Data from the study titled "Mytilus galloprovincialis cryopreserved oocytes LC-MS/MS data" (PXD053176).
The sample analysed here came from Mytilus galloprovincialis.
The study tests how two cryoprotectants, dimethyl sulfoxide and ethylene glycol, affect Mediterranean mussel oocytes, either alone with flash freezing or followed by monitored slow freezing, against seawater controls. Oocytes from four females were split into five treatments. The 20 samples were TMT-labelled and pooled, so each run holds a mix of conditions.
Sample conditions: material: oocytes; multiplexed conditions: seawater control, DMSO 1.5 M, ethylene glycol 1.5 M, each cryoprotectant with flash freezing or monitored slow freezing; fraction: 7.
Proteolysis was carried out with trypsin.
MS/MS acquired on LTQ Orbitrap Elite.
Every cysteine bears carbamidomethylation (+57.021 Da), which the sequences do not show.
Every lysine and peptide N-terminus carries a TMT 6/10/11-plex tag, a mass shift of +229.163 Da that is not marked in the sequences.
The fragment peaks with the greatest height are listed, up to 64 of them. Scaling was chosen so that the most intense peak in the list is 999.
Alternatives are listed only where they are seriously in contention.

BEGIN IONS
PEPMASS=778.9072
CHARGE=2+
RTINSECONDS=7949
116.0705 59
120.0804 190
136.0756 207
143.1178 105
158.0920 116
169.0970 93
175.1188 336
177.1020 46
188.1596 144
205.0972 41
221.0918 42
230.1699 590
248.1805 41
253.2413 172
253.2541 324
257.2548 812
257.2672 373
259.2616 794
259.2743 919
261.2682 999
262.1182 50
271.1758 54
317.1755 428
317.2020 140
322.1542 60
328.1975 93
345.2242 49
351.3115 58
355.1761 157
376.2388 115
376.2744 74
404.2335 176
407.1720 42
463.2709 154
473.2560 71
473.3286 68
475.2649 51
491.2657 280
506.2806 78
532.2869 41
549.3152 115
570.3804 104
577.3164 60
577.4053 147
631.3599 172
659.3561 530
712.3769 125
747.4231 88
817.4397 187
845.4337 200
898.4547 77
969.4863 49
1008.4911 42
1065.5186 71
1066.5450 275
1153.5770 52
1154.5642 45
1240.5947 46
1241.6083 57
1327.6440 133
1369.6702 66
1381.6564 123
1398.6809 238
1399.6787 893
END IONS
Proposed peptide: SSSPAWYGFGLR
Probability correct: 99%
Molecular formula: C70[13C]4H106N17[15N]O19; Calculated mass: 1555.7986 Da; Error: +0.8 ppm; Cleavages seen: 10 of 11; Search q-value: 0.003; Taxon: Mytilus galloprovincialis; Measured neutral mass: 1555.800 Da; Termini: one end was not made by the enzyme; Residues whose order the peaks leave open: G10-L11
Labelled peaks: Imm-F = 120.08, Imm-Y = 136.08, y1-NH3 = 158.09, y1 = 175.12, whole tag = 230.17, internal GFG = 262.12, y2-NH3 = 271.18, b1 = 317.20, y3-NH3 = 328.20, y3 = 345.22, internal PAW = 355.18, a2 = 376.24, b2 = 404.23, internal WYG = 407.17, a3 = 463.27, b3-H2O = 473.26, y4-NH3 = 475.26, b3 = 491.27, y5-NH3 = 532.29, y5 = 549.32, a5 = 631.36, b5 = 659.36, y6 = 712.38, a6 = 817.44, b6 = 845.43, y7 = 898.45, y8 = 969.49, b7 = 1008.49, b8 = 1065.52, y9 = 1066.55, y10 = 1153.58